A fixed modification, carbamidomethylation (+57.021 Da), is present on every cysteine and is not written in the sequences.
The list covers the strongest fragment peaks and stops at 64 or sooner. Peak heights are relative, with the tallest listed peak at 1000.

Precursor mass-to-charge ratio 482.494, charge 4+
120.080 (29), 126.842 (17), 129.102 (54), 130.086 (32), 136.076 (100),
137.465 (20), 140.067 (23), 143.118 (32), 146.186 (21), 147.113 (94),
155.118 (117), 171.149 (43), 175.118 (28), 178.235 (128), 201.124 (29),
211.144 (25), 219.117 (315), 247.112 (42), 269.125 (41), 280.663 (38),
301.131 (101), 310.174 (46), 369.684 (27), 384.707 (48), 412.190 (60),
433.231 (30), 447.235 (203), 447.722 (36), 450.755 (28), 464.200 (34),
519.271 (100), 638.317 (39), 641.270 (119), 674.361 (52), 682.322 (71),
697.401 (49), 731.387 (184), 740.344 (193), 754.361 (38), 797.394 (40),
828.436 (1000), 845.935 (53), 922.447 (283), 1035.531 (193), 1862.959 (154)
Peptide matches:
1. M[+15.9949]VVAM[+15.9949]EHGVIPGNLHYK (high, 99%)
Backbone bonds with an ion: 8 of 16; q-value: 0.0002; Source protein: Fatty acid synthase (LOC113498344, A0A7E5W0P0); Location: 356-372; Observed mass: 1925.947 Da; Residues whose order the peaks leave open: M1-V2, V3-I10
Peak annotations: y1-H2O (129.102), y1-NH3 (130.086), immonium Y (136.076), y1 (147.113), int(IP) (211.144), a2 (219.117), b2 (247.112), int(PGN) (269.125), y4^2 (280.663), int(HY) (301.131), y2 (310.174), y3 (447.235), int(PGNLH) (519.271), y5 (674.361), y6 (731.387), y7 (828.436), b9-CH4SO (922.447), b10-CH4SO (1035.531)

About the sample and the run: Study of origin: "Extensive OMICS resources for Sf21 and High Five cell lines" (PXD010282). The study covers Spodoptera frugiperda and Trichoplusia ni. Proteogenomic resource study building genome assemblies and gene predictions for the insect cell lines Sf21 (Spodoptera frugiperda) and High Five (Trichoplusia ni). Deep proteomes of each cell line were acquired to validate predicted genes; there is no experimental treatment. Enzymatic digestion was performed using trypsin. These are deconvoluted peaks, so an ion of higher charge, the precursor included, can appear at its 1+ m/z.